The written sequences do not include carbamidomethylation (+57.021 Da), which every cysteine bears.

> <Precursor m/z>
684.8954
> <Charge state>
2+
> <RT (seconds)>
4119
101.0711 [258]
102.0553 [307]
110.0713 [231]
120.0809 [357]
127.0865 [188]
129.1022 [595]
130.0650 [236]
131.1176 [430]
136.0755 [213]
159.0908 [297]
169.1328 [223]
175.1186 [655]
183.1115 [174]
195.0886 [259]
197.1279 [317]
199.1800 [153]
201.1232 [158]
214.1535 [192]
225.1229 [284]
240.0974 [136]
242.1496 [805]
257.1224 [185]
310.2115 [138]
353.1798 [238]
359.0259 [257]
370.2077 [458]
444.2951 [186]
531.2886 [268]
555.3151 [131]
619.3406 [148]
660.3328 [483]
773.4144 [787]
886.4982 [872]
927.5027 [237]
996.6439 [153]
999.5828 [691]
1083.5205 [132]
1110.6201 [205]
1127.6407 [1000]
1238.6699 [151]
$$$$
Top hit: IQQLLLENLER
How sure: 99%
Molecular formula: C60H105N17O19 | Calculated monoisotopic mass: 1367.7773 Da | Bonds covered: 7 of 10 | Source protein: Phosphotransferase (DPMN_066705, A0A9D3YWT8) | Species: Dreissena polymorpha | Order taken from the database: I1-Q2, N8-E10
Assigned peaks:
- imm(Q), 101.0711
- imm(E), 102.0553
- y1+, 175.1186
- a2+, 214.1535
- b2-NH3+, 225.1229
- b2+, 242.1496
- int QQ, 257.1224
- b3-NH3+, 353.1798
- b3+, 370.2077
- y4+, 531.2886
- y9-H2O++, 555.3151
- y5+, 660.3328
- y6+, 773.4144
- y7+, 886.4982
- y8+, 999.5828
- y9-NH3+, 1110.6201
- y9+, 1127.6407
- y10-NH3+, 1238.6699

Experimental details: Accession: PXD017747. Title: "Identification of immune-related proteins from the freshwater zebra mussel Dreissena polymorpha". Source organism: Dreissena polymorpha. Protein digestion was performed with trypsin. Spectra from Q Exactive HF.